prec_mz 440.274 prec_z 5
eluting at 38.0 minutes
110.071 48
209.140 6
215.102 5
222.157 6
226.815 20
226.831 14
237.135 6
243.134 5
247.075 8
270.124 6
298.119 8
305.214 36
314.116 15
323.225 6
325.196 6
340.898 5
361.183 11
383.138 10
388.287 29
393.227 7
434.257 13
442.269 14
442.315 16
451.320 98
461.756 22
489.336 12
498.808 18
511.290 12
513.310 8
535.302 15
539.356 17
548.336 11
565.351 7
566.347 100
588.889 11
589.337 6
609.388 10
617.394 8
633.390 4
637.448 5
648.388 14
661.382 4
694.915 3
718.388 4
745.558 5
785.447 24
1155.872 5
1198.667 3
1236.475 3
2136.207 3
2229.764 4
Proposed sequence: (tmtpro)-ETLHHVVGHK(tmtpro)K(tmtpro) - 99%
PTMs: a TMTpro tag on the N-terminus, a TMTpro tag on K10 and a TMTpro tag on K11 | Elemental formula: C81[13C]21H168N22[15N]6O24 | Monoisotopic mass: 2196.3313 Da | Cleavages seen: 10 of 10 | Protein's organism: Bdellovibrio bacteriovorus | Order not fixed by the main ion series: none
Peaks accounted for: 451.320: y1; 442.315: y2++; 340.898: y3+++; 539.356: y4++; 588.889: y5++; 434.257: b1; 535.302: b2; 648.388: b3; 785.447: b4; 393.227: b4++; 461.756: b5++; 511.290: b6++; 589.337: b8++; 209.140: HV-CO internal; 237.135: HV internal; 110.071: Imm-H; 305.214: cleaved tag

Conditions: The sample under study is from Bdellovibrio bacteriovorus HD100. Experimental condition: strain: HD100 and K-12 MG1655; material: cell pellet; genotype: wild type; medium: Ca/HEPES buffer. The proteins were cleaved with trypsin. The peptides were measured on Orbitrap Fusion Lumos.